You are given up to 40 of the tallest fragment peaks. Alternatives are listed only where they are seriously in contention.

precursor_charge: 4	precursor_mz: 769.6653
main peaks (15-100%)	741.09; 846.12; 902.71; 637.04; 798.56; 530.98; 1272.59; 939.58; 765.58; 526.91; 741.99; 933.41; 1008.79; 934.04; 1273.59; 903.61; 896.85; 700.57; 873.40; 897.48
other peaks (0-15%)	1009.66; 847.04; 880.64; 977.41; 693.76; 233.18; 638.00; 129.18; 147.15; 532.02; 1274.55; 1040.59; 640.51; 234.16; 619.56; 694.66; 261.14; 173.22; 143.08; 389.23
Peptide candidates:
  RLGRQESPLSLGADPLLPDGVQRPMASSK (prob. 0.90)
Formula: C131H223N41O42S; Share of listed intensity explained: 61%; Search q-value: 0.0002; Protein match: Microtubule-associated serine/threonine-protein kinase 1 (Mast1, Q9R1L5); Residues: 1332-1360; Organism: Mus musculus; Measured neutral mass: 3074.632 Da
Annotated peaks: 129.18 (a1 or y1-H2O), 147.15 (y1), 526.91 (b15+++ or y15-H2O+++), 530.98 (y10++), 619.56 (b11++), 637.04 (y12++), 693.76 (y13++), 741.09 (b14++), 765.58 (precursor-H2O++++), 798.56 (y15++), 846.12 (b16++), 902.71 (b17++), 977.41 (b28+++), 1008.79 (b19++), 1272.59 (y12), 1273.59 (y12 iso1)

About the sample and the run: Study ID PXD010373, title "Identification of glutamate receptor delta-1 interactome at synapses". The sample under study is from Mus musculus. Sample conditions: strain: Swiss; material: brain synaptic membrane fraction; time: postnatal day 15; extract: immunoprecipitation, on-bead tryptic digest. The protease here was trypsin. Instrument and fragmentation method: Orbitrap Fusion Lumos, HCD. Low-resolution MS/MS; allow 0.5 m/z on fragment masses.